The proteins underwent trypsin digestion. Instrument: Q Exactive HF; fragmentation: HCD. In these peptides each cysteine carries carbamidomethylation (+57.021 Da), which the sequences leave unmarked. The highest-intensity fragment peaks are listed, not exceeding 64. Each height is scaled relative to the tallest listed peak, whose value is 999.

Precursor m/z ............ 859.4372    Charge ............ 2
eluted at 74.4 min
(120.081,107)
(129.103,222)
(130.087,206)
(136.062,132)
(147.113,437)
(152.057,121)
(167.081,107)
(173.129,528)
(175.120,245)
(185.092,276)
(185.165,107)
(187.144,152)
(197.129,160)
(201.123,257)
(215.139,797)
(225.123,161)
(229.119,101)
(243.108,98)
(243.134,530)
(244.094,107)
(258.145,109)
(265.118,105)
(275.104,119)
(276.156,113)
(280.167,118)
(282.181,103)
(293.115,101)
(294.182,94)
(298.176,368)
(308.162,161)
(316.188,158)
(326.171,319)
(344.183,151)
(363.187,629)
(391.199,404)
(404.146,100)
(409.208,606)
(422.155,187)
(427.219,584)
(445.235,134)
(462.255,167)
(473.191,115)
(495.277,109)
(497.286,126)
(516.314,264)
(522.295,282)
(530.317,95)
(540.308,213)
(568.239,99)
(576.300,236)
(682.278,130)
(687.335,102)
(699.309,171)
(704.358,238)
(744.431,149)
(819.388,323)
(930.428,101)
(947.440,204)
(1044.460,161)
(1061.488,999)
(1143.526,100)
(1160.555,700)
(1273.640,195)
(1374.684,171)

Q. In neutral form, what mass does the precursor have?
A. With 1.00728 as the proton mass, (m/z − 1.00728) × 2 = 1716.860 Da.

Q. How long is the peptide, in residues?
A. Length: 15 residues.

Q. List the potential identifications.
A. ELTTLVNQDQNVSEK - very strong

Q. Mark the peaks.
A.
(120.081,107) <unknown>
(129.103,222) <y1-18>
(130.087,206) <y1-17>
(136.062,132) <unknown>
(147.113,437) <y1>
(152.057,121) <unknown>
(167.081,107) <unknown>
(173.129,528) <unknown>
(175.120,245) <unknown>
(185.092,276) <unknown>
(185.165,107) <unknown>
(187.144,152) <unknown>
(197.129,160) <unknown>
(201.123,257) <unknown>
(215.139,797) <a2>
(225.123,161) <b2-18>
(229.119,101) <unknown>
(243.108,98) <internal NQ>
(243.134,530) <b2>
(244.094,107) <internal QD>
(258.145,109) <y2-18>
(265.118,105) <unknown>
(275.104,119) <unknown>
(276.156,113) <y2>
(280.167,118) <unknown>
(282.181,103) <unknown>
(293.115,101) <unknown>
(294.182,94) <unknown>
(298.176,368) <unknown>
(308.162,161) <unknown>
(316.188,158) <a3>
(326.171,319) <b3-18>
(344.183,151) <b3>
(363.187,629) <y3>
(391.199,404) <unknown>
(404.146,100) <unknown>
(409.208,606) <unknown>
(422.155,187) <unknown>
(427.219,584) <b4-18>
(445.235,134) <b4>
(462.255,167) <y4>
(473.191,115) <unknown>
(495.277,109) <unknown>
(497.286,126) <unknown>
(516.314,264) <unknown>
(522.295,282) <unknown>
(530.317,95) <unknown>
(540.308,213) <b5-18>
(568.239,99) <unknown>
(576.300,236) <y5>
(682.278,130) <unknown>
(687.335,102) <y6-17>
(699.309,171) <unknown>
(704.358,238) <y6>
(744.431,149) <unknown>
(819.388,323) <y7>
(930.428,101) <y8-17>
(947.440,204) <y8>
(1044.460,161) <y9-17>
(1061.488,999) <y9>
(1143.526,100) <y10-17>
(1160.555,700) <y10>
(1273.640,195) <y11>
(1374.684,171) <y12>

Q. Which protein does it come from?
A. Pre-mRNA-splicing factor SYF1 (syf-1, P91175, Caenorhabditis elegans), residues 206 to 220.

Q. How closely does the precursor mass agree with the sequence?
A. A theoretical m/z of 859.4338 puts the error at +4.0 ppm.

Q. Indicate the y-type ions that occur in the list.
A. y1, y2, y3, y4, y5, y6, y7, y8, y9, y10, y11 and y12.

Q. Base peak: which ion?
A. Ion: y9. m/z: 1061.488. Corresponds to the last 9 residues (NQDQNVSEK), charge 1+.